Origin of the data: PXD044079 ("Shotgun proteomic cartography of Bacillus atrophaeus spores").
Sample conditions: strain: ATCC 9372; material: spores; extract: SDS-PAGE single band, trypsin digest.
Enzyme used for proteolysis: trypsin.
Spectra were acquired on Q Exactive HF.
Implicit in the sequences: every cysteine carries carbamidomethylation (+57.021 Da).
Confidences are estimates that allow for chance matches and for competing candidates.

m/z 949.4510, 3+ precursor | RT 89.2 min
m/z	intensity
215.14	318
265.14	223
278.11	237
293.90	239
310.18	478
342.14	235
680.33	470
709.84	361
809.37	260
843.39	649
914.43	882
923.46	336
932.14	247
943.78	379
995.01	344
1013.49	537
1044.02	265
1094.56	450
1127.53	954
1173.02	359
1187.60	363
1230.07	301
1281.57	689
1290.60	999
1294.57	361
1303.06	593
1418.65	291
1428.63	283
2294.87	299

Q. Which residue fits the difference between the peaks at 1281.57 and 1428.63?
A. The residue matching the gap of 147.06 is phenylalanine (F), residue mass 147.07.

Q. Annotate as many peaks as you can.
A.
- y2 +YK, 310.18
- y5 +QNQ, 680.33
- y6 +Y, 843.39
- y7 +A, 914.43
- y8 +V, 1013.49
- y9 +N, 1127.53
- y10 +Y, 1290.60
- y11 2+ +K, 709.84
- y21 2+, 1303.06
- b8, 923.46
- b11 +NED, 1281.57
- b12 +F, 1428.63
- y21-NH3 2+, 1294.57
- parent-NH3 3+, 943.78

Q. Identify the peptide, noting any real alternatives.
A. KIFNSDAFNEDFKYNVAYQNQYK, 99%